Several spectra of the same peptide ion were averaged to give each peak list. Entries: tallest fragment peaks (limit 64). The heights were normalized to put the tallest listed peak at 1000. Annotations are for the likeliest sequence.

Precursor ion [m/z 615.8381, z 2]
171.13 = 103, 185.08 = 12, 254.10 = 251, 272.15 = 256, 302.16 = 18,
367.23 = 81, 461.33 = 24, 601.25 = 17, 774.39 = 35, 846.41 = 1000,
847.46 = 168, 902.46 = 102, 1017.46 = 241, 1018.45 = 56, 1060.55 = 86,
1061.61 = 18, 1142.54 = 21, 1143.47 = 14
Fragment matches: 461.33 y5, 846.41 y9, 1060.55 y11, 171.13 b2, 272.15 b3, 254.10 b3-H2O, 367.23 b4-H2O, 847.46 y9 isotope, 1061.61 y11 isotope
Top hit: GITLPSNSTGGVK
Confidence: highly likely
Chemical formula: C52H91N15O19
Monoisotopic mass: 1229.6616 Da
Bonds covered: 4 of 12
Protein match: Acyl-coenzyme A dehydrogenase (fadE, Q47146)
Location: 375-387

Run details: Derived from Escherichia coli. Fragmentation: HCD. Low-resolution MS/MS; allow 0.5 m/z on fragment masses.